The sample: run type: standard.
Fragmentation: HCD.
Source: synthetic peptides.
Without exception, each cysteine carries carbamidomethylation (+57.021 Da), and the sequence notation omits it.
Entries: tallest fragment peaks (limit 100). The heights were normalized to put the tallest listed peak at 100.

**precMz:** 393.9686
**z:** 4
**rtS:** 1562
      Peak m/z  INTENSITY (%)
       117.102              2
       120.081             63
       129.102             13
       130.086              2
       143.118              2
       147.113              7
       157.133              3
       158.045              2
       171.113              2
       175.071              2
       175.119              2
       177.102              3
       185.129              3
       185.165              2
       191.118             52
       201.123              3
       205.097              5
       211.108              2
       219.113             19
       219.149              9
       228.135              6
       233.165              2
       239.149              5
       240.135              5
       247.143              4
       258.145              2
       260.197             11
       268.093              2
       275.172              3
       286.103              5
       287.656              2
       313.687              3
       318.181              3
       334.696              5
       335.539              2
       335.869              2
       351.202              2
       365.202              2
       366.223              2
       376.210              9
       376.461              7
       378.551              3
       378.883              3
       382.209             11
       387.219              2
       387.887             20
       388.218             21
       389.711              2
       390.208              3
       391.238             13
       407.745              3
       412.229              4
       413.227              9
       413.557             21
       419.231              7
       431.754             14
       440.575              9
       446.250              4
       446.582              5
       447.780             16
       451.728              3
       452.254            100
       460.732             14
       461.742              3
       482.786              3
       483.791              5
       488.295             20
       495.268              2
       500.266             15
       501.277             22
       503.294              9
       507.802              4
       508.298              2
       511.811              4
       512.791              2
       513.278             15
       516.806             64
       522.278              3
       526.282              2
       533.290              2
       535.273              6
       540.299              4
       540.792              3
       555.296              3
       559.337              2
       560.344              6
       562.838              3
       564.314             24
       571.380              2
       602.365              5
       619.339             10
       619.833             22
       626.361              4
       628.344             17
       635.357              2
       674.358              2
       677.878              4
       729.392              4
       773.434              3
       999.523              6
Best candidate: AFVQKPEFITHQK (very strong)
Modified residues: none; Chemical formula: C74H113N19O19; Monoisotopic mass: 1571.8460 Da; Precursor error: -0.5 ppm; Matched intensity: 54%; Cleavages seen: 11 of 12
Fragment matches:
m/z 120.081: immonium F
m/z 129.102: y1-H2O
m/z 130.086: y1-NH3
m/z 147.113: y1
m/z 191.118: a2
m/z 219.113: b2
m/z 219.149: internal FV-CO
m/z 228.135: internal VQ
m/z 247.143: internal FV
m/z 258.145: y2-NH3
m/z 275.172: y2
m/z 313.687: y5++
m/z 318.181: b3
m/z 376.210: y12++++
m/z 376.461: y12++++ isotope
m/z 387.219: y6++
m/z 389.711: parent-NH3++++
m/z 412.229: y3
m/z 419.231: y10+++
m/z 452.254: y11+++
m/z 495.268: y4-H2O
m/z 500.266: y8++
m/z 501.277: y12+++
m/z 503.294: internal FVQK
m/z 513.278: y4
m/z 522.278: b9-NH3++
m/z 564.314: y9++
m/z 619.339: y10-H2O++
m/z 619.833: y10-NH3++
m/z 626.361: y5
m/z 628.344: y10++
m/z 677.878: y11++
m/z 773.434: y6
m/z 999.523: y8